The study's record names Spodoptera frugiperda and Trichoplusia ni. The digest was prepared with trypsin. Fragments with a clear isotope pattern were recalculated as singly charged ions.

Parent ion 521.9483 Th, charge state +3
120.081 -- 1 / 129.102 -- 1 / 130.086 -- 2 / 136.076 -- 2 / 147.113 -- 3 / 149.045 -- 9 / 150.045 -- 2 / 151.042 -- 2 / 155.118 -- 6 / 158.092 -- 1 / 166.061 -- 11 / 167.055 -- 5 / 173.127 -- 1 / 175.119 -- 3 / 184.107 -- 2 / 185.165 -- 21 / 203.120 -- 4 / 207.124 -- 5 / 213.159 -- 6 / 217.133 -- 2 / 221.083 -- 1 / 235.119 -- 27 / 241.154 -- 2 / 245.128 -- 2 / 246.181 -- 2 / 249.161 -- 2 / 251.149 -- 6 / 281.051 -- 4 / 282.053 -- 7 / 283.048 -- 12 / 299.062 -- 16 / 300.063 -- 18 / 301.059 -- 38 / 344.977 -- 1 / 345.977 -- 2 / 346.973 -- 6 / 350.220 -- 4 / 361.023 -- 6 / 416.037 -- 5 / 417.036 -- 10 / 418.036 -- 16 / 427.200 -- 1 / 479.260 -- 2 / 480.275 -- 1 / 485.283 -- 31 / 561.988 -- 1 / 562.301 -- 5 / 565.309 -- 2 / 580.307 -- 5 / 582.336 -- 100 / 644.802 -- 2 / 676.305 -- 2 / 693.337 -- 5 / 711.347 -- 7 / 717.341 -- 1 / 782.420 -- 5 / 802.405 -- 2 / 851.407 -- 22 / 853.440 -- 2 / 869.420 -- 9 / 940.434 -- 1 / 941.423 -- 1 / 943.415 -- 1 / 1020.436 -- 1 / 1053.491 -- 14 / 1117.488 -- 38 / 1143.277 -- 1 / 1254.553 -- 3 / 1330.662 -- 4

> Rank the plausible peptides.
IHVETMASLPPNVR (0.99)

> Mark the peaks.
582.336 = y5; 485.283 = y4; 851.407 = b8-H2O; 869.420 = b8; 711.347 = b6; 251.149 = b2; 580.307 = b5; 693.337 = b6-H2O; 782.420 = precursor++; 562.301 = b5-H2O; 350.220 = b3; 175.119 = y1; 565.309 = y5-NH3; 479.260 = b4; 158.092 = y1-NH3

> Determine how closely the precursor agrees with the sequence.
m/z (calc) = 521.9486; error = -0.5 ppm.

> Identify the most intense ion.
m/z 582.336 = y5; the last 5 residues (PPNVR), charge 1+.